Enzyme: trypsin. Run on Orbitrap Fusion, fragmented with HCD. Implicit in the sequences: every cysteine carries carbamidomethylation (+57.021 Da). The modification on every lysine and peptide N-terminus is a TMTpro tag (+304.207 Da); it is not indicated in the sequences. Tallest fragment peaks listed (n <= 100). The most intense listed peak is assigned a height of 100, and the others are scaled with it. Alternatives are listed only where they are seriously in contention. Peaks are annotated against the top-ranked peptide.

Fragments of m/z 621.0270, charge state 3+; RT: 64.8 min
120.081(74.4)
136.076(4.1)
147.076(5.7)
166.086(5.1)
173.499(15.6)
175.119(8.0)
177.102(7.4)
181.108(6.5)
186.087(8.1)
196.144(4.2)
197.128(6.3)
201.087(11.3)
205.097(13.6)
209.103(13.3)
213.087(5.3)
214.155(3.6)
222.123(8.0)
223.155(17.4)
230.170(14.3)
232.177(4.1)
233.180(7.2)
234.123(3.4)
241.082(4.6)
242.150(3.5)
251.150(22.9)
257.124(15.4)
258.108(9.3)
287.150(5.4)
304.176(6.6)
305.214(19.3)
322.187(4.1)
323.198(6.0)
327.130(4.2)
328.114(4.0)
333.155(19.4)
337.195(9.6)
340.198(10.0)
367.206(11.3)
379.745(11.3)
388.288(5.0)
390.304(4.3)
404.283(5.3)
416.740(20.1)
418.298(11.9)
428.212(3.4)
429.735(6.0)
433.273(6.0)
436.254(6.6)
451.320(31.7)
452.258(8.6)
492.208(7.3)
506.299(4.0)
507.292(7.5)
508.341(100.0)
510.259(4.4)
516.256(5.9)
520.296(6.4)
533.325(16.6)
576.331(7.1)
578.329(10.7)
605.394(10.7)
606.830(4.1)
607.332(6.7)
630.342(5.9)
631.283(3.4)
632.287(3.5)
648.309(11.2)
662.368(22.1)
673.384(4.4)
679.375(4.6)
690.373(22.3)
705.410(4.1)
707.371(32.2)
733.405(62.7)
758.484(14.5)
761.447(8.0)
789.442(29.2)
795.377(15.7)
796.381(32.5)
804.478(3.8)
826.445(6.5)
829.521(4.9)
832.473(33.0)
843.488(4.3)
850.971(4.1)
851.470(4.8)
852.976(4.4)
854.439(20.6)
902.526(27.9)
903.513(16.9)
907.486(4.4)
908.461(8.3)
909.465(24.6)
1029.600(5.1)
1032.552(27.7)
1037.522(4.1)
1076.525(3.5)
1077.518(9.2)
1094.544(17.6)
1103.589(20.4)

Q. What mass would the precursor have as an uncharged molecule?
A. Take the m/z, subtract 1.00728, multiply what remains by 3, and you get 1860.059 Da.

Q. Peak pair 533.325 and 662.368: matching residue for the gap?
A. The spacing comes out at 129.043. That corresponds to glutamate (E), residue mass 129.043.

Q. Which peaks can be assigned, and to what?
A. y2 = 508.34, b4 = 733.41, b5 = 832.47, y1 = 451.32, b7 = 1032.55, b3 = 662.37, b8 = 1103.59, cleaved tag = 305.21, b6 = 903.51, b2 = 533.33, y4 = 758.48, b1 = 418.30, y4^2 = 379.75, y7 = 1029.60, y5 = 829.52, a1 = 390.30, a4 = 705.41, internal AHL = 322.19, y7-H2O^2 = 506.30, a5 = 804.48, internal AVA = 242.15

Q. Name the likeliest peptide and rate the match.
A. LDEAVAEAHLGK (prob. 0.99)